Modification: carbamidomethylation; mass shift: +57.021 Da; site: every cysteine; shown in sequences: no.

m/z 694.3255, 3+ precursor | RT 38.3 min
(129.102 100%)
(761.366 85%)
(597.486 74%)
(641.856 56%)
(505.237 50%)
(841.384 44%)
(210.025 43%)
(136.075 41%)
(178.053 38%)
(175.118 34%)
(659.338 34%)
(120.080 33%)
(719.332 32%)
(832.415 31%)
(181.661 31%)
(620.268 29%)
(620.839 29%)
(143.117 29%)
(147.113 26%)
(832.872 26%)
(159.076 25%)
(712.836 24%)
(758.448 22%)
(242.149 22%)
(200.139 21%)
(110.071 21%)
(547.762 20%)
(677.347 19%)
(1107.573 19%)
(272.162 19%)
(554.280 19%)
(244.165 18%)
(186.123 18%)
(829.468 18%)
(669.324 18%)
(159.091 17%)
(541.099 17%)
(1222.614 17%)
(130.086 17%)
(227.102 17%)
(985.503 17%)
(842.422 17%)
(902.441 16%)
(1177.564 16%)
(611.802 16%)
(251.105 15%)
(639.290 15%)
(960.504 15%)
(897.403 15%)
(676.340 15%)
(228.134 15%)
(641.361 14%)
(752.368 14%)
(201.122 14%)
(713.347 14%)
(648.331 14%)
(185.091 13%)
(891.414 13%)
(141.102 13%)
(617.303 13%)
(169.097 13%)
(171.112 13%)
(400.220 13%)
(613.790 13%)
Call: TGLQCPSN[Deamidated]DFKLVDGESGR (firm)
Modified residues: deamidation on N8 | Elemental formula: C86H137N25O33S | Calculated monoisotopic mass: 2079.9531 Da | Error: +0.7 ppm | Cleavages seen: 14 of 18 | Species: Mus musculus | Order not fixed by the main ion series: T1-G2, G15-G18
Ion assignments:
761.37  y14^2+
505.24  y5
841.38  y15^2+
175.12  y1
120.08  Imm-F
719.33  y7
832.42  y8
620.27  y6
832.87  y15-NH3^2+
159.08  b2
712.84  y13^2+
1107.57  y10
272.16  b3
244.17  a3
669.32  y12^2+
1222.61  y11
611.80  y11^2+
639.29  b6-H2O
960.50  y9
752.37  y14-H2O^2+
400.22  b4

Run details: Material from Mus musculus was analysed. Experimental condition: material: keratinocytes; genotype: Cre-inducible TurboID-MAP3K1 transgenic. Protein digestion was performed with trypsin. Instrument: Orbitrap Eclipse (fragmentation by HCD).